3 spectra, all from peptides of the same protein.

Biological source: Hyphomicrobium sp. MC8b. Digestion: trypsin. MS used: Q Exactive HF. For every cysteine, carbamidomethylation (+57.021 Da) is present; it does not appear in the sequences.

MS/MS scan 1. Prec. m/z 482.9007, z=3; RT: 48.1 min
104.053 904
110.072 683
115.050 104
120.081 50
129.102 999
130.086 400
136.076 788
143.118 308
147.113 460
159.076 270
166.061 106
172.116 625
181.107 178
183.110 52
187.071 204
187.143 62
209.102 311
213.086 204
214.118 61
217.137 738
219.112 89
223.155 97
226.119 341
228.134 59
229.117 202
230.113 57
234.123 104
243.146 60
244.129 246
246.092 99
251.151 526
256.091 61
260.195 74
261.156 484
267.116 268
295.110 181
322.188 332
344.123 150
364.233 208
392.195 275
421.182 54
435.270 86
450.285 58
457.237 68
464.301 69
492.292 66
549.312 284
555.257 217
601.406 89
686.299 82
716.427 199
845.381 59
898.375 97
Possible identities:
#1 GGLLHAPDMYMNK: secure
Labelled peaks: imm(M) = 104.053 | imm(H) = 110.072 | b(2) = 115.050 | y(1)-H2O = 129.102 | y(1)-NH3 = 130.086 | imm(Y) = 136.076 | y(1) = 147.113 | b(3) = 228.134 | y(2)-H2O = 243.146 | y(2)-NH3 = 244.129 | y(2) = 261.156 | internal LHA = 322.188 | internal LLH = 364.233 | y(3) = 392.195 | internal HAPD = 421.182 | internal LLHA = 435.270 | b(6) = 549.312 | y(4) = 555.257 | y(5) = 686.299 | y(7) = 898.375

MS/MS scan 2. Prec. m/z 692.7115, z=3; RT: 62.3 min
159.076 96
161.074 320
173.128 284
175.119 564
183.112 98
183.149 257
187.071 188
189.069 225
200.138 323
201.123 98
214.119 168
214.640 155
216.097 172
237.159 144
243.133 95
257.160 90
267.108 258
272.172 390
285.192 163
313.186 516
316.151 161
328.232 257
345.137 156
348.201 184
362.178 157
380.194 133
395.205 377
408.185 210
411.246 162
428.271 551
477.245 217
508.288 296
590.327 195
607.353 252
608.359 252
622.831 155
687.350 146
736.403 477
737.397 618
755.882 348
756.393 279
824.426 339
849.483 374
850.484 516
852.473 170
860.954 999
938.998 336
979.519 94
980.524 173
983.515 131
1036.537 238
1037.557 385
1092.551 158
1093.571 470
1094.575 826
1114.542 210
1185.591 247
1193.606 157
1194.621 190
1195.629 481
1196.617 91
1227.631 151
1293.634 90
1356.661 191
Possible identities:
#1 AKGVPIHEIMACILDRPR: secure
Labelled peaks: y(1) = 175.119 | b(2)-NH3 = 183.112 | b(2) = 200.138 | y(3)(2+) = 214.640 | b(3) = 257.160 | y(2) = 272.172 | internal KGV = 285.192 | internal PIH = 348.201 | internal IHE = 380.194 | y(3)-NH3 = 411.246 | y(3) = 428.271 | internal PIHE = 477.245 | internal PIHEI = 590.327 | y(10)(2+) = 622.831 | y(11)(2+) = 687.350 | y(12)(2+) = 755.882 | y(14)(2+) = 860.954 | y(16)(2+) = 938.998 | y(8)-NH3 = 983.515 | y(9)-NH3 = 1114.542 | y(10)-NH3 = 1227.631 | y(11)-NH3 = 1356.661
Probable second peptide in the scan: GMTGGEIEVLGYR/2 at m/z 691.34, with b(2) = 189.069 | y(3) = 395.205 | y(4) = 508.288 | y(5) = 607.353 | y(7) = 849.483 | y(11) = 1193.606

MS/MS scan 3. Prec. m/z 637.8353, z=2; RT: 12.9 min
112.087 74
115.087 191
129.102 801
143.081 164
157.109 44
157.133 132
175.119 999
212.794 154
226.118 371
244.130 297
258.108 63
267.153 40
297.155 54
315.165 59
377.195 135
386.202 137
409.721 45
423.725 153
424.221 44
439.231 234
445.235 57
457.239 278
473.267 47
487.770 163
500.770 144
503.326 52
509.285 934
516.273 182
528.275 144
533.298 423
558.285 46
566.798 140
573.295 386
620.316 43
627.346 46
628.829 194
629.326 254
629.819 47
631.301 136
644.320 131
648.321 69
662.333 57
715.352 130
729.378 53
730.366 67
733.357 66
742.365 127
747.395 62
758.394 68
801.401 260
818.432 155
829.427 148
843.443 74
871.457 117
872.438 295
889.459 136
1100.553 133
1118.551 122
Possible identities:
#1 AADKAAVDAMRR: secure
Labelled peaks: imm(R-NH3) = 112.087 | a(2) = 115.087 | b(2) = 143.081 | y(1)-H2O = 157.109 | y(1) = 175.119 | internal DK = 244.130 | b(3) = 258.108 | internal ADK = 315.165 | b(4) = 386.202 | y(7)(2+) = 409.721 | b(5)-H2O = 439.231 | y(8)(2+) = 445.235 | b(5) = 457.239 | y(9)-NH3(2+) = 500.770 | y(9)(2+) = 509.285 | y(4)-NH3 = 516.273 | b(6) = 528.275 | y(4) = 533.298 | y(10)-NH3(2+) = 558.285 | y(10)(2+) = 566.798 | b(7) = 627.346 | precursor-H2O(2+) = 628.829 | precursor-NH3(2+) = 629.326 | y(5)-NH3 = 631.301 | y(5) = 648.321 | y(6)-H2O = 729.378 | y(6)-NH3 = 730.366 | b(8) = 742.365 | y(6) = 747.395 | y(7)-NH3 = 801.401 | y(7) = 818.432 | y(8)-H2O = 871.457 | y(8)-NH3 = 872.438 | y(8) = 889.459 | b(11) = 1100.553

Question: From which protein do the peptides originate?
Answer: Fructose-1,6-bisphosphatase (SAMN04488557_1551, A0A1I7NCB8, Hyphomicrobium facile).

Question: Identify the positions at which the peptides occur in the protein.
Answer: AADKAAVDAMRR (45-56), GGLLHAPDMYMNK (124-136), AKGVPIHEIMACILDRPR (164-181).

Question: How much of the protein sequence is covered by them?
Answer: Coverage by residue: 43 of 333 (13%).